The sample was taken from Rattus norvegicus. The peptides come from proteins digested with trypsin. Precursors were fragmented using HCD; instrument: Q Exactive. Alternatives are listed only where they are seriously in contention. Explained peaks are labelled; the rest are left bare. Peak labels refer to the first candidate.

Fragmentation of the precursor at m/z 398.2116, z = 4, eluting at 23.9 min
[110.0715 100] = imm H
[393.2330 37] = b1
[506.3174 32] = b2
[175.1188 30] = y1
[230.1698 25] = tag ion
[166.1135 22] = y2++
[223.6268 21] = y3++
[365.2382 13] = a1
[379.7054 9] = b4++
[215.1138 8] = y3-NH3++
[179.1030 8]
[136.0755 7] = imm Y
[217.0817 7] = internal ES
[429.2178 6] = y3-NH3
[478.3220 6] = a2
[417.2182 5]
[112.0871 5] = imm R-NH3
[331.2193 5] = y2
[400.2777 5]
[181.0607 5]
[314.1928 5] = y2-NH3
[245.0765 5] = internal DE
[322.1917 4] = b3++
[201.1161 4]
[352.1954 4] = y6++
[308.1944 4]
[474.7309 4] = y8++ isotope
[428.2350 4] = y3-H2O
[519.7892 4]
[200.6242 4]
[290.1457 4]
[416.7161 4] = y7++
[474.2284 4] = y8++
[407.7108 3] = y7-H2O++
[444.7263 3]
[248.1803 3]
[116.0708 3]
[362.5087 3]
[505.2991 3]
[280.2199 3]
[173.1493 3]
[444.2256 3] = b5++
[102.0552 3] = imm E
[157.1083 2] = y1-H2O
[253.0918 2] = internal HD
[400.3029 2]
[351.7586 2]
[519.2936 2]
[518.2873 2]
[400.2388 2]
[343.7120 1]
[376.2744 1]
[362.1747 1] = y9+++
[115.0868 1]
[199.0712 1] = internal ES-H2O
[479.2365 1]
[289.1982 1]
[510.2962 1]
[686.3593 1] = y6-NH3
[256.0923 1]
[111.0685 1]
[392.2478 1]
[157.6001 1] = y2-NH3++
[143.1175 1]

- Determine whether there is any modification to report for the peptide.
  Yes. The peptide carries the following: a TMT 6/10/11-plex tag on the N-terminus and deamidation on N9.

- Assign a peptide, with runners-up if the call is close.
  (+229.16)-YLHDESGLN(+0.98)RR - near certain, 99%

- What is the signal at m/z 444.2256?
  Ion: b5++. m/z: 444.2256. Corresponds to the first 5 residues (YLHDE), charge 2+.